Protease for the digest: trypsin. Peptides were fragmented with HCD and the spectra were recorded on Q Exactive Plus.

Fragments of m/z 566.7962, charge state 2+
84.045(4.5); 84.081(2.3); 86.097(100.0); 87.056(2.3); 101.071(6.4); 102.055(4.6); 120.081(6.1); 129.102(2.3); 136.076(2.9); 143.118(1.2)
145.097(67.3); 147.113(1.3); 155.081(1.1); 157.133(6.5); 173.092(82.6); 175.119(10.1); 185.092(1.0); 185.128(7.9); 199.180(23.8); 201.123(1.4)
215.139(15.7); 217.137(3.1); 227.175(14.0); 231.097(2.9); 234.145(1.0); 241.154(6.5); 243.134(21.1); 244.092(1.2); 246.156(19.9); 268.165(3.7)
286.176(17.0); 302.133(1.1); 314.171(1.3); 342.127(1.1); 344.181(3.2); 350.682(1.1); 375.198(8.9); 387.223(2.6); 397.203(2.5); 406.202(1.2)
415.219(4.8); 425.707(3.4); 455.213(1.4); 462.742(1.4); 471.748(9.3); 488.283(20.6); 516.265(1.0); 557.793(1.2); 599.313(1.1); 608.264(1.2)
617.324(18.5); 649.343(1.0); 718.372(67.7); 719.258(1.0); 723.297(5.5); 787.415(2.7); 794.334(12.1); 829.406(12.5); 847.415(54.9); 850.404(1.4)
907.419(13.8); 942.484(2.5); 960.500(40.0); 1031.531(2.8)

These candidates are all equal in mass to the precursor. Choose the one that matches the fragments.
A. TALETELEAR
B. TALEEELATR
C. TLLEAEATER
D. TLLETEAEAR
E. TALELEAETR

A
The b and y ion matches total 13 for A, 9 for B, 4 for C, 6 for D and 9 for E.

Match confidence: very high, 99%
Identified fragments: {"E-H2O immonium": 84.05, "L/I immonium": 86.10, "E immonium": 102.06, "a2": 145.10, "b2-H2O": 155.08, "internal-AL-CO": 157.13, "b2": 173.09, "y1": 175.12, "internal-AL": 185.13, "internal-LE-CO": 215.14, "internal-ET": 231.10, "internal-LE": 243.13, "y2": 246.16, "b3-H2O": 268.17, "b3": 286.18, "internal-ALE": 314.17, "internal-LET": 344.18, "y6-H2O++": 350.68, "y3": 375.20, "a4": 387.22, "b4": 415.22, "y8-H2O++": 471.75, "y4": 488.28, "b5": 516.27, "precursor-H2O++": 557.79, "y5-H2O": 599.31, "y5": 617.32, "y6": 718.37, "y7-H2O": 829.41, "y7": 847.42, "y8-H2O": 942.48, "y8": 960.50, "y9": 1031.53}